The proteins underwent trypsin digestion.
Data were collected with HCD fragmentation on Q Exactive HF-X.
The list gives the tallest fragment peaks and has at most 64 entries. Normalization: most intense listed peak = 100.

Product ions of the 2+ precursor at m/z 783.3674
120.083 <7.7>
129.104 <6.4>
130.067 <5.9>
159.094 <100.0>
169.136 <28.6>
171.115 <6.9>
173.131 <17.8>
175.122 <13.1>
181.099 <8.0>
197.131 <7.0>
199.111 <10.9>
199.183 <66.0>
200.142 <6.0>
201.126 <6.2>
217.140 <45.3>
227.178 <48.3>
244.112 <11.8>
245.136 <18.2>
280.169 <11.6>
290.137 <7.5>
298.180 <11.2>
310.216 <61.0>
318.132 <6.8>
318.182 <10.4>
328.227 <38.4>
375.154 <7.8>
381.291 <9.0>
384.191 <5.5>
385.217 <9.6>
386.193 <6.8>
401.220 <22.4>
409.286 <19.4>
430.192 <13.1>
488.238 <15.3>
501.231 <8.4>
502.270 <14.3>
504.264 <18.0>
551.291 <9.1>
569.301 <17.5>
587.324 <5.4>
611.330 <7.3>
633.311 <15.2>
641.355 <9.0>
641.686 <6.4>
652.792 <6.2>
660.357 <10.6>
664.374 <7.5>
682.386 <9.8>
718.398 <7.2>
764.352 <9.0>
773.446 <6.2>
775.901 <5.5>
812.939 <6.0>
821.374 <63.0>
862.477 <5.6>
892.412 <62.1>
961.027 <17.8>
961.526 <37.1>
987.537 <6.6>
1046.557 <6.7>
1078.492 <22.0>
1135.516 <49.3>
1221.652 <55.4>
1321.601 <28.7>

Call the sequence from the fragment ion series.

The precursor at m/z 783.3674, charge 2+, has a neutral mass of 1564.720 Da.

Take water plus a proton (19.018) as the start and read the y series from the C-terminus:
y1 175.122: +156.104 = R
y3 401.220: +226.098 = a gap consistent with E + P
y4 502.270: +101.050 = T
y5 633.311: +131.041 = M
y6 764.352: +131.041 = M
y7 821.374: +57.022 = G
y8 892.412: +71.038 = A
y9 1078.492: +186.080 = W
y10 1135.516: +57.024 = G
y11 1321.601: +186.085 = W
Subtract the last y ion from the whole peptide (MH+): 244.13 = a gap consistent with F + P, or L/I + M

b series, read from the N-terminus, starting from a proton (1.007):
b2 245.136: +244.129 = a gap consistent with F + P, or L/I + M
b4 488.238: +243.102 = a gap consistent with D + K, or D + Q, or E + N, or G + W

The steps fix [gap 244.129]WGWAGMMT[gap 226.098]R, where a mass stands for residues that they leave open.

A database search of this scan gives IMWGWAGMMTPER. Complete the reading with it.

IM weighs 244.125, for the gap of 244.129.
PE weighs 226.095, for the gap of 226.098.
Calculated mass 1564.699 Da; observed 1564.720 Da.

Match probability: 99%
Fragment ions: {"159.094": "imm(W)", "821.374": "y7", "892.412": "y8", "1135.516": "y10", "217.140": "a2", "1321.601": "y11", "401.220": "y3", "1078.492": "y9", "245.136": "b2", "488.238": "b4", "633.311": "y5", "502.270": "y4", "175.122": "y1", "430.192": "int WGW", "244.112": "int WG", "199.111": "int TP", "764.352": "y6", "501.231": "int WGWA", "181.099": "int TP-H2O", "375.154": "int MWG", "290.137": "int MW-CO", "171.115": "int TP-CO", "318.132": "int MW", "652.792": "y11-NH3^2", "384.191": "y3-NH3"}
Probable co-eluting peptide: LITVPTVSTTIPHDVLGVWGGGK [z=3] - b2 227.178, y4 318.182, b3 328.227, y5 504.264, y7 660.357, y8 773.446, y10 987.537, y12 1221.652